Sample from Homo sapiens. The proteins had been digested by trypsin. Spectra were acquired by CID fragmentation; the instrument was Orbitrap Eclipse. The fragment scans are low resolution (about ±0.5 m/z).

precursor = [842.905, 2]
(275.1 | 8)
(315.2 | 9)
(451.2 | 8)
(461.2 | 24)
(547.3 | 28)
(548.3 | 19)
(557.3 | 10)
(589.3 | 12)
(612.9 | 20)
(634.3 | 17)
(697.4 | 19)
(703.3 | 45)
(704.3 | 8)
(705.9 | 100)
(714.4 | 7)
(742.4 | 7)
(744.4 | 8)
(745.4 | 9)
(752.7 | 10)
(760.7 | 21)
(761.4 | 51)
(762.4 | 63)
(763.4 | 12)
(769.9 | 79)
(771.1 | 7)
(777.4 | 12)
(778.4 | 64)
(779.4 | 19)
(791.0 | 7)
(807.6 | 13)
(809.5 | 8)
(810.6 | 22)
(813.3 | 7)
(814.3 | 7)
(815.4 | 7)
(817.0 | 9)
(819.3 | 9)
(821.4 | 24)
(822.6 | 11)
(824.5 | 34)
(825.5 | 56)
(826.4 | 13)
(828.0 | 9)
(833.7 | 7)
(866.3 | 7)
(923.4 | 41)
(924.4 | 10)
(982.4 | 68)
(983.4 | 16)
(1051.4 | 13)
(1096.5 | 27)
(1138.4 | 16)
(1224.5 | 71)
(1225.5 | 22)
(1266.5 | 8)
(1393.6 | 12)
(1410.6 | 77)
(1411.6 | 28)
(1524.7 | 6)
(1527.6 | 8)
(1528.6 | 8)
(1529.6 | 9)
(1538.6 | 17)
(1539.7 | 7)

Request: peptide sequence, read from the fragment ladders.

Neutral mass 1683.795 Da (precursor m/z 842.905, 2+).

Start at 19.018 (water plus a proton) and follow the y series from the C-terminus:
y2 275.1: +256.1 = perhaps Q + Q
y3 461.2: +186.1 = W
y4 589.3: +128.1 = Q
y5 703.3: +114.0 = N
y6 866.3: +163.0 = Y
y7 923.4: +57.1 = G
y8 1051.4: +128.0 = Q
y9 1138.4: +87.0 = S
y10 1266.5: +128.1 = Q
What is left from the last y ion to MH+: 418.3 = N with the terminal +304.21

b-ion series, N-terminus onward, starting at 1.007 (a proton):
b2 547.3: +546.3 = maybe E + L/I, or N + Q, after taking off the terminal +304.21; order not shown
b3 634.3: +87.0 = S
b4 762.4: +128.1 = Q
b5 819.3: +56.9 = G
b6 982.4: +163.1 = Y
b7 1096.5: +114.1 = N
b8 1224.5: +128.0 = Q
b9 1410.6: +186.1 = W
b10 1538.6: +128.0 = Q
Subtract the last b ion from the whole peptide (MH+, less water): 128.2 = Q

The peptide matched here is [+304.2071]-NQSQGYNQWQQ; its mass is calculated as 1683.793 Da.

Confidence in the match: 0.99
Peak labels:
275.1 → y2
461.2 → y3
547.3 → b2
589.3 → y4
634.3 → b3
703.3 → y5
704.3 → y5 M+1
744.4 → b4-H2O
745.4 → b4-NH3
762.4 → b4
763.4 → b4 M+1
819.3 → b5
866.3 → y6
923.4 → y7
924.4 → y7 M+1
982.4 → b6
983.4 → b6 M+1
1051.4 → y8
1096.5 → b7
1138.4 → y9
1224.5 → b8
1225.5 → b8 M+1
1266.5 → y10
1393.6 → b9-NH3
1410.6 → b9
1411.6 → b9 M+1
1538.6 → b10
1539.7 → b10 M+1